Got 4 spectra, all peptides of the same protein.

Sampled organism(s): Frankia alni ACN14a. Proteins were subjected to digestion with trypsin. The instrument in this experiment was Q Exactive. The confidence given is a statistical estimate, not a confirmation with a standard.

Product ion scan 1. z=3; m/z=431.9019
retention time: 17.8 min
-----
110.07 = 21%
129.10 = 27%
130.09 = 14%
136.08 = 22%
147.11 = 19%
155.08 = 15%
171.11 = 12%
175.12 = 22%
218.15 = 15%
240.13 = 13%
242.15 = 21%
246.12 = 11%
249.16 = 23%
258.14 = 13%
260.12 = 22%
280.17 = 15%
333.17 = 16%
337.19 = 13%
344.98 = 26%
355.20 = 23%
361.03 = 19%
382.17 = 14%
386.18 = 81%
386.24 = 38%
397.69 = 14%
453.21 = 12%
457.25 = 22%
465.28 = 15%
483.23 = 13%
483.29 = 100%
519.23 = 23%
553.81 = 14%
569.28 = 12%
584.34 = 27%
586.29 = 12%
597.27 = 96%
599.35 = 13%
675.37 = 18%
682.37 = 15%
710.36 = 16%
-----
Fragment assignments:
147.11	y1
218.15	y2
386.24	y4
483.29	y5
242.15	y5 2+
584.34	y6
386.18	b3
483.23	b4
597.27	b5
710.36	b6
129.10	y1-H2O
130.09	y1-NH3
397.69	b7-NH3 2+
569.28	a5
240.13	PAA internal
337.19	PPAA internal
Top candidate: RNDPNITPPAAK, secure

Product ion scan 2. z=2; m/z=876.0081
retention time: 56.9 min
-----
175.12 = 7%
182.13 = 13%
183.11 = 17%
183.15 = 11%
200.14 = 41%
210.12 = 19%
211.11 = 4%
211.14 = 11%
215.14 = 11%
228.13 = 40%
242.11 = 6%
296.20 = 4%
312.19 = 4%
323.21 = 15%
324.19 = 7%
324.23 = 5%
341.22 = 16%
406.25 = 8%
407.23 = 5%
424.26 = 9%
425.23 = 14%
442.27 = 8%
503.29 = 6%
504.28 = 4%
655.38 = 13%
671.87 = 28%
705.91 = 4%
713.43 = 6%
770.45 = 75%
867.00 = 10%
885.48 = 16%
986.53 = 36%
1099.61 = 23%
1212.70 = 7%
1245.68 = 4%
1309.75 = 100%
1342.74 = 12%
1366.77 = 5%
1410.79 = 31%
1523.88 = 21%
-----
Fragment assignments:
175.12	y1
503.29	y5
713.43	y7
770.45	y8
885.48	y9
986.53	y10
1099.61	y11
1212.70	y12
1309.75	y13
655.38	y13 2+
1410.79	y14
705.91	y14 2+
1523.88	y15
228.13	b2
341.22	b3
442.27	b4
210.12	b2-H2O
211.11	b2-NH3
323.21	b3-H2O
324.19	b3-NH3
424.26	b4-H2O
200.14	a2
867.00	precursor-H2O 2+
183.15	PL-CO internal
211.14	PL internal
215.14	IT internal
312.19	ITP internal
324.23	PLL internal
Top candidate: QVITPLLTDGPLGGITR, secure

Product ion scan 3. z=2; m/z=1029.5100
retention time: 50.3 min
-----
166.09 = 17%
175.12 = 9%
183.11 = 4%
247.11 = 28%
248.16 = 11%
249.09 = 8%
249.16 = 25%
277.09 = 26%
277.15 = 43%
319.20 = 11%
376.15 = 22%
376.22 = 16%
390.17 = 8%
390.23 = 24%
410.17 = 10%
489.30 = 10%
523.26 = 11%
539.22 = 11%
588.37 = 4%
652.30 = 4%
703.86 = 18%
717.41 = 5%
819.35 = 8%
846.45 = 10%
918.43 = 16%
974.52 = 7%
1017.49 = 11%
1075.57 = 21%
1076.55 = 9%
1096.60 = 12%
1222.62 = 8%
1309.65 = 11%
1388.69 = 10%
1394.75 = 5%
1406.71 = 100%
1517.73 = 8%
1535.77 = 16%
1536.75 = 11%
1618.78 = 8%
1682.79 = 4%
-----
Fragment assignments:
248.16	y2
319.20	y3
390.23	y4
489.30	y5
588.37	y6
717.41	y7
846.45	y8
974.52	y9
1075.57	y10
1222.62	y11
1309.65	y12
1406.71	y13
703.86	y13 2+
1535.77	y14
1682.79	y15
277.15	b2
376.22	b3
523.26	b4
652.30	b5
1388.69	y13-H2O
1517.73	y14-H2O
1618.78	y15-CH4SO
249.16	a2
247.11	VM(+15.99) internal
249.09	M(+15.99)E-CO internal
277.09	M(+15.99)E internal
376.15	VM(+15.99)E internal
410.17	YVM(+15.99) internal
539.22	YVM(+15.99)E internal
Top candidate: IYVM(+15.99)EPSFTQEEVVAATK, secure

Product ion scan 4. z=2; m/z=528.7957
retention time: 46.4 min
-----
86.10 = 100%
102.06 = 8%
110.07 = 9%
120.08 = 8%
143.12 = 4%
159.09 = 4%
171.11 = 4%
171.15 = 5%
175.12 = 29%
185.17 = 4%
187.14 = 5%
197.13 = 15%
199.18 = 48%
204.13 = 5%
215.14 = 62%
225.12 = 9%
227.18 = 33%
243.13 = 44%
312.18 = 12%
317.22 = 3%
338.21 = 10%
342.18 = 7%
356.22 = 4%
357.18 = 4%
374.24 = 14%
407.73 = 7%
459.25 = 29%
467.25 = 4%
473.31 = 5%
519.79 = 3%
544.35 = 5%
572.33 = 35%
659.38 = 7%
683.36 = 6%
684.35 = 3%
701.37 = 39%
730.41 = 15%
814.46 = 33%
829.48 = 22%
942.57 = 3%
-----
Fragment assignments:
175.12	y1
312.18	y2
459.25	y3
572.33	y4
701.37	y5
814.46	y6
407.73	y6 2+
243.13	b2
356.22	b3
683.36	y5-H2O
342.18	y5-H2O 2+
225.12	b2-H2O
338.21	b3-H2O
467.25	b4-H2O
102.06	a1
215.14	a2
519.79	precursor-H2O 2+
199.18	LL-CO internal
227.18	LL internal
86.10	imm L/I
110.07	imm H
120.08	imm F
Top candidate: ELLEIFHR, secure

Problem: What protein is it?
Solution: Branched-chain-amino-acid aminotransferase (ilvE, Q0RDJ5).

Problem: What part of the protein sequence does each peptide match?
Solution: IYVMEPSFTQEEVVAATK (57-74), RNDPNITPPAAK (138-149), QVITPLLTDGPLGGITR (196-212), ELLEIFHR (273-280).

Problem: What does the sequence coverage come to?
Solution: Sequence coverage: 55/298 residues, 18%.